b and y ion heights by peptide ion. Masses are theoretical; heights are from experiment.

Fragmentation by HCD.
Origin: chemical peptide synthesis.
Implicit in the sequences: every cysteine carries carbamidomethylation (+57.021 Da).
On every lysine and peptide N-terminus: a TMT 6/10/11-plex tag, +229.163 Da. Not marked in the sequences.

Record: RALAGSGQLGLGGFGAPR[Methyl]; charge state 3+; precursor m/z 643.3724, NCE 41
> 189.135 -- 0.16 [y1]
> 193.639 -- 0.04 [b1²⁺]
> 229.158 -- 0.02 [b2²⁺]
> 281.161 -- 0.02 [y5²⁺]
> 285.700 -- 0.03 [b3²⁺]
> 286.187 -- 0.14 [y2]
> 321.218 -- 0.03 [b4²⁺]
> 349.729 -- 0.03 [b5²⁺]
> 357.224 -- 0.05 [y3]
> 386.271 -- 0.07 [b1]
> 393.245 -- 0.07 [b6²⁺]
> 414.246 -- 0.27 [y4]
> 421.756 -- 0.18 [b7²⁺]
> 457.308 -- 0.02 [b2]
> 485.785 -- 1.00 [b8²⁺]
> 542.327 -- 0.15 [b9²⁺]
> 561.314 -- 0.09 [y5]
> 570.393 -- 0.05 [b3]
> 570.838 -- 0.39 [b10²⁺]
> 618.336 -- 0.18 [y6]
> 627.380 -- 0.03 [b11²⁺]
> 641.430 -- 0.02 [b4]
> 655.891 -- 0.04 [b12²⁺]
> 675.357 -- 0.68 [y7]
> 684.401 -- 0.06 [b13²⁺]
> 698.451 -- 0.03 [b5]
> 785.483 -- 0.04 [b6]
> 786.446 -- 0.03 [b15²⁺]
> 788.441 -- 0.13 [y8]
> 842.505 -- 0.17 [b7]
> 845.463 -- 0.41 [y9]
> 958.547 -- 0.10 [y10]
> 970.563 -- 0.21 [b8]
> 1083.647 -- 0.02 [b9]
> 1140.669 -- 0.08 [b10]